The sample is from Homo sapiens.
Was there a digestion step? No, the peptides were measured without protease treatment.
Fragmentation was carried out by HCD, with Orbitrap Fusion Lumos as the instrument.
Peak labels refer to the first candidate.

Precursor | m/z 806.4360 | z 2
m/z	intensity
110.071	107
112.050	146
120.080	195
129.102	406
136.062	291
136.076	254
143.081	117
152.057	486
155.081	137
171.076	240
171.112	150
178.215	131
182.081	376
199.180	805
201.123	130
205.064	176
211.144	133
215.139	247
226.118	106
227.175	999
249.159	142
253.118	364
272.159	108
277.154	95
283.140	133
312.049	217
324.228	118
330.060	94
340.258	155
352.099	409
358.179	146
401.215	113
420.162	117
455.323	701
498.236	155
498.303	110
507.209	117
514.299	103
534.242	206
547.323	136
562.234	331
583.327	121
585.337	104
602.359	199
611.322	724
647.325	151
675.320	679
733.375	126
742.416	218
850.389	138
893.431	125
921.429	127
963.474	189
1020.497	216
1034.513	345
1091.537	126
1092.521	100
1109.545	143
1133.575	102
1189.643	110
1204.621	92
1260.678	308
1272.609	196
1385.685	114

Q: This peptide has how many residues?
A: Number of residues: 14.

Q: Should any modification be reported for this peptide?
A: Nope.

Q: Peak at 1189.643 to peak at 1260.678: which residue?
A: A difference of 71.035 is observed; it matches alanine (A), residue mass 71.037.

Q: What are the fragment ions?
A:
  182.081 y1 +Y
  253.118 y2 +A
  1109.545 y10
  1272.609 y11 +Y
  1385.685 y12 +I
  227.175 b2 +LI
  340.258 b3 +I
  733.375 b6 +YDD
  1189.643 b10
  1260.678 b11 +A
  1091.537 y10-H2O
  1092.521 y10-NH3
  199.180 a2
  507.209 int(IYDD)
  136.076 imm Y

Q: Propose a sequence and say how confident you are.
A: LIIYDDLSKQAVAY
Match confidence: high, 99%

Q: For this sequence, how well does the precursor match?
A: Error +1.2 ppm vs. calculated m/z 806.4351.

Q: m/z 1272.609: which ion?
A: That peak, m/z 1272.609, is y11: the last 11 residues (YDDLSKQAVAY), charge 1+.

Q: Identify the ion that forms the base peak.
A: The identity of the m/z 227.175 peak is b2: the first 2 residues (LI), charge 1+.

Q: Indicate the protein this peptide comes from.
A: ATP synthase F(1) complex subunit alpha, mitochondrial (ATP5F1A, P25705), residues 308 to 321.